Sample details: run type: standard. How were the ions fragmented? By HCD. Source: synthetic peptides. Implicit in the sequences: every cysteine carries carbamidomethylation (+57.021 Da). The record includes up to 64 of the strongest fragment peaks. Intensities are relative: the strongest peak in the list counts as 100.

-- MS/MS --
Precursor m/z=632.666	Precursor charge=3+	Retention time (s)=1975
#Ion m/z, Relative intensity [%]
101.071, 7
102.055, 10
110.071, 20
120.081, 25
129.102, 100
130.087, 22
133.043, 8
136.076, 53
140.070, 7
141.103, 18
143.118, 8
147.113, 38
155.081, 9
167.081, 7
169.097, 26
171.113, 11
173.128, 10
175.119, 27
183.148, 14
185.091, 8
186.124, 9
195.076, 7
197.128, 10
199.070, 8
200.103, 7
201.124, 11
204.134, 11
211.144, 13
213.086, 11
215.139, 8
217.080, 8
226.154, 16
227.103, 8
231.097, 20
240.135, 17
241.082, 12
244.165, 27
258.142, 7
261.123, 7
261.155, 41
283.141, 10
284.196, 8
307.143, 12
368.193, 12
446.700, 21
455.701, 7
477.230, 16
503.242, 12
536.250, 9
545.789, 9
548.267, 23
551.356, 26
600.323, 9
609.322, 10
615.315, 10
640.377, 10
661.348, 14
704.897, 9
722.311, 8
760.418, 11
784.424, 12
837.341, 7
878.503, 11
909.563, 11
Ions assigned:
* 147.113 = y1 +K
* 204.134 = y2 +G
* 261.155 = y3 +G
* 477.230 = y5 +TD
* 548.267 = y6 +A
* 661.348 = y7 +I
* 760.418 = y8 +V
* 640.377 = y12++
* 704.897 = y13++ +E
* 455.701 = b7++
* 129.102 = y1-H2O
* 130.087 = y1-NH3
* 186.124 = y2-H2O
* 241.082 = b2-H2O
* 446.700 = b7-H2O++
* 503.242 = b8-H2O++
* 609.322 = b10-H2O++
* 102.055 = a1
* 231.097 = a2
* 284.196 = internal VIA
* 101.071 = immonium Q
* 110.071 = immonium H
Matches:
1. EETQEHRLLVIATDGGK (99%)
Mods: none; Formula: C80H134N24O29; Observed mass: 1894.976 Da